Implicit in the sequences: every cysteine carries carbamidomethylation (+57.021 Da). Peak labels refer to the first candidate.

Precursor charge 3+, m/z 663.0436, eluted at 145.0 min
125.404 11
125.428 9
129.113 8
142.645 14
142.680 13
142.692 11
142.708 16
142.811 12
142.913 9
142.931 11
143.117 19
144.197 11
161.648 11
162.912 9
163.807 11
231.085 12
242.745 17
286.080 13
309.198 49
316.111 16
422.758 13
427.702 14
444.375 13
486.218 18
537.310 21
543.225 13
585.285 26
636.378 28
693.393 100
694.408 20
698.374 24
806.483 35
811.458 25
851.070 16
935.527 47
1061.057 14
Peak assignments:
y2 309.198
y4 537.310
y5 636.378
y6 693.393
y7 806.483
y8 935.527
b5 486.218
b6 585.285
b7 698.374
b8 811.458
a2 143.117
internal DEA 316.111
Best candidate: AVDEAVILLQEIGVLDQR[Label:13C(6)]
Est. probability: 0.99
Molecular formula: C81[13C]6H149N23O29 | Precursor error: -0.2 ppm | Matched intensity: 58% | Backbone bonds with an ion: 10 of 17 | Observed mass: 1986.109 Da | Order taken from the database: A1-A5, L9-Q10, L15-D16, Q17-R18

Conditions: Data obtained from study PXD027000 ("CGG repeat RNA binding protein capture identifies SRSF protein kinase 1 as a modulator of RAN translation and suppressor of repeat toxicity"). The sample was sourced from Homo sapiens. Sample details: strain: HEK293T; material: cells; extract: FLAG pull-down of PP7-tagged RNA. Cleavage enzyme: trypsin. Instrument = Orbitrap Fusion; fragmentation = HCD.